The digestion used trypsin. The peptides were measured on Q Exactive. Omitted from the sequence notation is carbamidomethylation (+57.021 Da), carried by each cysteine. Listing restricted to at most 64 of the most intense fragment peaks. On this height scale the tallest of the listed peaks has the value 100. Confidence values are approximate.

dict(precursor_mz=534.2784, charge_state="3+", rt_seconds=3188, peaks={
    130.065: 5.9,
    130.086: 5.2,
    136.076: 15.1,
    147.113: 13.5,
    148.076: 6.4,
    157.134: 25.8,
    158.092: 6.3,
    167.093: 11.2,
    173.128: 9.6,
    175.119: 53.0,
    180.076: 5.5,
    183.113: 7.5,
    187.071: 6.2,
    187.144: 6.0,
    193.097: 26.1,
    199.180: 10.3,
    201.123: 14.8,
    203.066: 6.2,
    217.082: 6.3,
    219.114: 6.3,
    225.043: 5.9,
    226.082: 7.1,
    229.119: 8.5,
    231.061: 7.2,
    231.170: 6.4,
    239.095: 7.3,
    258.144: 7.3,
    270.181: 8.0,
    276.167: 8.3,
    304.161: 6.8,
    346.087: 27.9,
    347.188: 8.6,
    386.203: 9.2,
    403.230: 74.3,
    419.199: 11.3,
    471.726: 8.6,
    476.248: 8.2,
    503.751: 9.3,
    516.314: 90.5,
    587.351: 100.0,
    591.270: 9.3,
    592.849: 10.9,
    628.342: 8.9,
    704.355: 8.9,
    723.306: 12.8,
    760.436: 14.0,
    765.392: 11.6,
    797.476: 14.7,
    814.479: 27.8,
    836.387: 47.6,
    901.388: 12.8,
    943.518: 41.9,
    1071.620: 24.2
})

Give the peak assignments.
175.119 = y1+ +R | 304.161 = y2+ +E | 403.230 = y3+ +V | 516.314 = y4+ +I | 587.351 = y5+ +A | 814.479 = y7+ +NI | 943.518 = y8+ +E | 1071.620 = y9+ +K | 592.849 = y10++ +L | 765.392 = y13++ +N(deam)DD | 187.071 = b2+ +AN(deam) | 901.388 = b8+ | 158.092 = y1-NH3+ | 386.203 = y3-NH3+ | 201.123 = internal DL-CO | 203.066 = internal N(deam)D-CO | 229.119 = internal DL | 231.061 = internal N(deam)D | 258.144 = internal KE | 346.087 = internal N(deam)DD

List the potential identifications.
* AN(deam)DDLKENIAIVER: 0.99